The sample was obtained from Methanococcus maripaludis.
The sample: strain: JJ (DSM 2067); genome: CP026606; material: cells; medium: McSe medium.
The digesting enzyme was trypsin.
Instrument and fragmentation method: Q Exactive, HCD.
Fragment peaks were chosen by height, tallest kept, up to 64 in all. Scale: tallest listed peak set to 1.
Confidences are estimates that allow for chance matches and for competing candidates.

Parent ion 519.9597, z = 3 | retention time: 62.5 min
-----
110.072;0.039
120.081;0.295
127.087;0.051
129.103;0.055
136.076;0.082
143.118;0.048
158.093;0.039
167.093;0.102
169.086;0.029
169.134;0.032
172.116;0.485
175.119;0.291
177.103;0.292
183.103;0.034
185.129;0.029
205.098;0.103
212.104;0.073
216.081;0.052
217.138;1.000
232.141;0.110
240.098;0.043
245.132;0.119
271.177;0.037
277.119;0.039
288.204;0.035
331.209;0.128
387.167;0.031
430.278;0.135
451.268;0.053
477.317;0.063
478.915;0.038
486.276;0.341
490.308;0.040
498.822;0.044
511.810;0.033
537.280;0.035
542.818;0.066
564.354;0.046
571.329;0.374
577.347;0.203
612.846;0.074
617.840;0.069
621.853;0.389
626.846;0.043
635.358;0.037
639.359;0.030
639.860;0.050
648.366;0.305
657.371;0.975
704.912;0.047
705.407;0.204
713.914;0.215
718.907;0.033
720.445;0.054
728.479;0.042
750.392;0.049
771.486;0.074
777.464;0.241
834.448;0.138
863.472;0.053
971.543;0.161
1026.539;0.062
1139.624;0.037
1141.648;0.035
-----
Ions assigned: 175.119 is y1+ | 288.204 is y2+ | 451.268 is y3+ | 564.354 is y4+ | 720.445 is y6+ | 777.464 is y7+ | 971.543 is y8+ | 486.276 is y8++ | 542.818 is y9++ | 1141.648 is y10+ | 571.329 is y10++ | 621.853 is y11++ | 657.371 is y12++ | 713.914 is y13++ | 245.132 is b2+ | 158.093 is y1-NH3+ | 271.177 is y2-NH3+ | 612.846 is y11-H2O++ | 648.366 is y12-H2O++ | 704.912 is y13-H2O++ | 705.407 is y13-NH3++ | 217.138 is a2+ | 185.129 is internal IA | 110.072 is imm H | 136.076 is imm Y
Proposed peptide: MIATGIH[+57.0215]GGVIYIR
Certainty: 75%
Measured neutral mass: 1556.857 Da